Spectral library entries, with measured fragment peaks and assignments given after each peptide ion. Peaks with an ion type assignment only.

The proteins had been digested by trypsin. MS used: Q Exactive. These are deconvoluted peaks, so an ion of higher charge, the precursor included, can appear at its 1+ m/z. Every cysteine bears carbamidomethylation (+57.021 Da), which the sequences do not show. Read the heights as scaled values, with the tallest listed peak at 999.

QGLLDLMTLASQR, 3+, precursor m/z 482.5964
m/z 101.07 intensiteit 75 [a1]
m/z 104.05 intensiteit 374 [imm. M]
m/z 143.12 intensiteit 51 [int GL-CO]
m/z 158.09 intensiteit 49 [a2]
m/z 168.08 intensiteit 43 [b2-H2O]
m/z 171.11 intensiteit 32 [int GL]
m/z 175.12 intensiteit 297 [y1]
m/z 186.09 intensiteit 29 [b2]
m/z 187.14 intensiteit 248 [int TL-CO]
m/z 201.12 intensiteit 108 [int LD-CO]
m/z 215.08 intensiteit 33 [int MT-H2O]
m/z 215.14 intensiteit 65 [int TL]
m/z 216.10 intensiteit 49 [int SQ]
m/z 229.12 intensiteit 76 [int LD]
m/z 233.10 intensiteit 40 [int MT]
m/z 282.14 intensiteit 33 [b3-NH3]
m/z 286.15 intensiteit 40 [y2-NH3]
m/z 299.17 intensiteit 101 [b3]
m/z 303.18 intensiteit 34 [y2]
m/z 373.18 intensiteit 65 [y3-NH3]
m/z 390.21 intensiteit 349 [y3]
m/z 394.71 intensiteit 50 [y7-H2O 2+]
m/z 395.22 intensiteit 33 [b4-NH3]
m/z 399.22 intensiteit 46 [int GLLD]
m/z 444.22 intensiteit 72 [y4-NH3]
m/z 461.25 intensiteit 999 [y4]
m/z 509.27 intensiteit 201 [b5-H2O]
m/z 510.26 intensiteit 136 [b5-NH3]
m/z 527.28 intensiteit 89 [b5]
m/z 574.33 intensiteit 283 [y5]
m/z 622.35 intensiteit 119 [b6-H2O]
m/z 640.37 intensiteit 43 [b6]
m/z 675.38 intensiteit 485 [y6]
m/z 788.40 intensiteit 121 [y7-H2O]
m/z 806.41 intensiteit 35 [y7]
m/z 854.43 intensiteit 50 [b8-H2O]
Probability: 99%

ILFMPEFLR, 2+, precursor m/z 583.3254
m/z 104.05 intensiteit 36 [imm. M]
m/z 112.09 intensiteit 15 [imm. R-NH3]
m/z 120.08 intensiteit 356 [imm. F]
m/z 158.09 intensiteit 49 [y1-NH3]
m/z 175.12 intensiteit 191 [y1]
m/z 199.11 intensiteit 43 [int PE-CO]
m/z 199.18 intensiteit 762 [a2]
m/z 227.10 intensiteit 100 [int PE]
m/z 227.17 intensiteit 580 [b2]
m/z 233.16 intensiteit 59 [int LF-CO]
m/z 251.12 intensiteit 100 [int FM-CO]
m/z 261.16 intensiteit 92 [int LF]
m/z 279.11 intensiteit 21 [int FM]
m/z 288.20 intensiteit 18 [y2]
m/z 374.17 intensiteit 91 [int PEF]
m/z 374.24 intensiteit 112 [b3]
m/z 418.24 intensiteit 20 [y3-NH3]
m/z 435.27 intensiteit 144 [y3]
m/z 564.31 intensiteit 44 [y4]
m/z 644.34 intensiteit 91 [y5-NH3]
m/z 661.36 intensiteit 999 [y5]
m/z 792.40 intensiteit 277 [y6]
m/z 922.45 intensiteit 19 [y7-NH3]
m/z 939.47 intensiteit 857 [y7]
m/z 1052.54 intensiteit 81 [y8]
Probability: 99%

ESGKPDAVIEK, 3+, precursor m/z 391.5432
m/z 102.05 intensiteit 105 [a1]
m/z 129.10 intensiteit 999 [y1-H2O]
m/z 130.09 intensiteit 295 [y1-NH3]
m/z 147.11 intensiteit 459 [y1]
m/z 199.07 intensiteit 78 [b2-H2O]
m/z 258.14 intensiteit 367 [y2-H2O]
m/z 276.15 intensiteit 225 [y2]
m/z 284.12 intensiteit 159 [int PDA]
m/z 383.19 intensiteit 128 [int PDAV]
m/z 389.24 intensiteit 328 [y3]
m/z 488.30 intensiteit 72 [y4]
m/z 559.34 intensiteit 49 [y5]
m/z 596.26 intensiteit 162 [b6-H2O]
m/z 667.30 intensiteit 171 [b7-H2O]
m/z 674.37 intensiteit 37 [y6]
m/z 771.42 intensiteit 217 [y7]
Probability: 99%

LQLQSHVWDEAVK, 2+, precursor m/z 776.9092
m/z 101.07 intensiteit 85 [imm. Q]
m/z 102.06 intensiteit 33 [imm. E]
m/z 110.07 intensiteit 89 [imm. H]
m/z 129.10 intensiteit 287 [y1-H2O]
m/z 130.09 intensiteit 299 [y1-NH3]
m/z 147.11 intensiteit 440 [y1]
m/z 214.15 intensiteit 68 [a2]
m/z 225.12 intensiteit 264 [b2-NH3]
m/z 242.15 intensiteit 999 [b2]
m/z 245.08 intensiteit 36 [int DE]
m/z 246.18 intensiteit 168 [y2]
m/z 316.11 intensiteit 108 [int DEA]
m/z 317.22 intensiteit 108 [y3]
m/z 355.23 intensiteit 80 [b3]
m/z 446.26 intensiteit 129 [y4]
m/z 561.29 intensiteit 64 [y5]
m/z 747.36 intensiteit 183 [y6]
m/z 806.44 intensiteit 144 [b7]
m/z 846.43 intensiteit 85 [y7]
m/z 1070.51 intensiteit 241 [y9]
m/z 1107.55 intensiteit 65 [b9]
m/z 1198.58 intensiteit 116 [y10]
m/z 1307.63 intensiteit 57 [b11]
m/z 1311.66 intensiteit 330 [y11]
Probability: 99%